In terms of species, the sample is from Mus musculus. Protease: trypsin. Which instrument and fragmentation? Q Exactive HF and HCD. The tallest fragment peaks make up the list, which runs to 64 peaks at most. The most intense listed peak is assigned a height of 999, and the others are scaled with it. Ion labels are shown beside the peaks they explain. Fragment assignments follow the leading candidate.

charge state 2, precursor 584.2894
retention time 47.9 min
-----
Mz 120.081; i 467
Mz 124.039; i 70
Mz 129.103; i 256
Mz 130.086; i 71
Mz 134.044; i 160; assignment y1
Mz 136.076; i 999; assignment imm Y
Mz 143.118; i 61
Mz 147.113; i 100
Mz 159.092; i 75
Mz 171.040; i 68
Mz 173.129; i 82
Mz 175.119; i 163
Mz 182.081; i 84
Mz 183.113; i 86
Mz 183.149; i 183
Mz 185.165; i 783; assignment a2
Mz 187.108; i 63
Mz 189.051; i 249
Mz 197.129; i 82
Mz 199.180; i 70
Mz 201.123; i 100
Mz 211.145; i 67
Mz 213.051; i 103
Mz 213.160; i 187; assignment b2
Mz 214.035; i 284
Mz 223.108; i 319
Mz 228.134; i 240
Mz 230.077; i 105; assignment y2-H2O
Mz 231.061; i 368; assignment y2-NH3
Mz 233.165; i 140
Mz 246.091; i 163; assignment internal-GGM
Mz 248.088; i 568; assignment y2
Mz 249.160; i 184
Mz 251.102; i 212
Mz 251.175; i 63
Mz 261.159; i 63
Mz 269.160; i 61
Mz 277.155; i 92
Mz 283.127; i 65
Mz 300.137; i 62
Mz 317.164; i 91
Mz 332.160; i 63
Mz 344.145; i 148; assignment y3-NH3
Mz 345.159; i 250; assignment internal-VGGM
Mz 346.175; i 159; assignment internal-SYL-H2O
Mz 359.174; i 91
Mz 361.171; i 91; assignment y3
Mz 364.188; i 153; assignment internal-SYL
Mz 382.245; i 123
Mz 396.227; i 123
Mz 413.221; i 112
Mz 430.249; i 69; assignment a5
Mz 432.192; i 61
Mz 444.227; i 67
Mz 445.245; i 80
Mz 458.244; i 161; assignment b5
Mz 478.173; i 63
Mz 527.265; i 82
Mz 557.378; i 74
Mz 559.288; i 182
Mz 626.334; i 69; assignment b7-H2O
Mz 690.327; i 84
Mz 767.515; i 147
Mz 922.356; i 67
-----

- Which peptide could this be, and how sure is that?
  LVGGMVSYLND (99%)